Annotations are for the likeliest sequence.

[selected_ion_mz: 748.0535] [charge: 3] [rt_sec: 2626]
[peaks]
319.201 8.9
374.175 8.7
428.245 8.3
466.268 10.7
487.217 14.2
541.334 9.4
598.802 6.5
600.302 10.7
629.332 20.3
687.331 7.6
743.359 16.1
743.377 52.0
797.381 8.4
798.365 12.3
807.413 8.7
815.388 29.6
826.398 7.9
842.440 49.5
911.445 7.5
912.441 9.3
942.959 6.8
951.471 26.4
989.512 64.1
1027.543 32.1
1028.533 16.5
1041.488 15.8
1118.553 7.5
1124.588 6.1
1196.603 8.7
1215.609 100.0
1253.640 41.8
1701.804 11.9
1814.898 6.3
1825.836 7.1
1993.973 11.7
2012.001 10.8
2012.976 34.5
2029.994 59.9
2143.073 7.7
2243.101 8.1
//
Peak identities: 319.201 y3, 428.245 b4, 466.268 y4, 487.217 internal KNED, 541.334 b5, 629.332 y5, 743.377 y6, 807.413 b14++, 842.440 y7, 942.959 y16-NH3++, 951.471 y16++, 989.512 y8, 1027.543 b9, 1118.553 y9, 1124.588 b10, 1215.609 y10, 1253.640 b11, 1701.804 y14, 1814.898 y15, 2012.001 y17-H2O, 2012.976 y17-NH3, 2029.994 y17, 2143.073 y18
Suggested sequence: VIQSIKNEDPQ(deam)FVNYFTAK (confidence 0.99)
Modified residues: deamidation on Q11; Calculated monoisotopic mass: 2241.1317 Da; Precursor mass error: +3.1 ppm; Intensity explained: 76%; Bonds covered: 13 of 18; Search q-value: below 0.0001; Protein's organism: Chryseobacterium nematophagum; Neutral mass: 2241.139 Da

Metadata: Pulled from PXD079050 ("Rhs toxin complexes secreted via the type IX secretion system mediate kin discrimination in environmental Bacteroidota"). The sample was taken from Chryseobacterium nematophagum. Recorded for this sample: material: culture supernatant (secreted proteins); genotype: wild type; time: overnight culture; extract: TCA precipitation. Cleaved with trypsin. Instrument = timsTOF HT.